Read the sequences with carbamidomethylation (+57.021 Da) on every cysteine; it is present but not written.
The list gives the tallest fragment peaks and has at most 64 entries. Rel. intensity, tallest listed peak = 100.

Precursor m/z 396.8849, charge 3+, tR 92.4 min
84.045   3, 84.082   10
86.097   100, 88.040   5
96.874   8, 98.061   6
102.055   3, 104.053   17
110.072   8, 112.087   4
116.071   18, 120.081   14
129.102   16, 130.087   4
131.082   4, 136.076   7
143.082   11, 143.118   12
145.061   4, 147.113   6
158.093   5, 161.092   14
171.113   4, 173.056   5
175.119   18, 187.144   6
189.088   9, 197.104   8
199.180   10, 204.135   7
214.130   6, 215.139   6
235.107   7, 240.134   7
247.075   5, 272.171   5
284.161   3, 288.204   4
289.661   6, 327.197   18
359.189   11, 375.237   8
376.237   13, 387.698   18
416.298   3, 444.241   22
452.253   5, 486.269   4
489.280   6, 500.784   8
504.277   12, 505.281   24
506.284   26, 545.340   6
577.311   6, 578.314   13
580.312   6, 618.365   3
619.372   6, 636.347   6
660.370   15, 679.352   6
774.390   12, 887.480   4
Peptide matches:
  STLLGHQTFGK: very strong
Mods: none | Formula: C53H85N15O16 | Monoisotopic mass: 1187.6299 Da | Intensity explained: 43% | Bond coverage: 8 of 10 | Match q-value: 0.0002 | Measured neutral mass: 1187.633 Da | Residues the ladder does not order: S1-T2, T8-F9
Fragment matches: 86.097 = imm L/I | 444.241 = y(8)++ | 387.698 = y(7)++ | 129.102 = y(1)-H2O | 120.081 = imm F | 161.092 = a(2) | 774.390 = y(7) | 359.189 = y(6)++ | 84.082 = imm K-NH3 | 189.088 = b(2) | 110.072 = imm H | 500.784 = y(9)++ | 204.135 = y(2) | 580.312 = y(5) | 147.113 = y(1) | 452.253 = y(4) | 130.087 = y(1)-NH3 | 887.480 = y(8) | 84.045 = imm Q-NH3 | 284.161 = b(3)-H2O

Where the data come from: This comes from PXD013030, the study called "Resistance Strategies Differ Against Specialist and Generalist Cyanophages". Sample details: organism: Synechococcus; treatment: cyanophage infection. The sample was digested using trypsin. Acquisition: HCD on Q Exactive.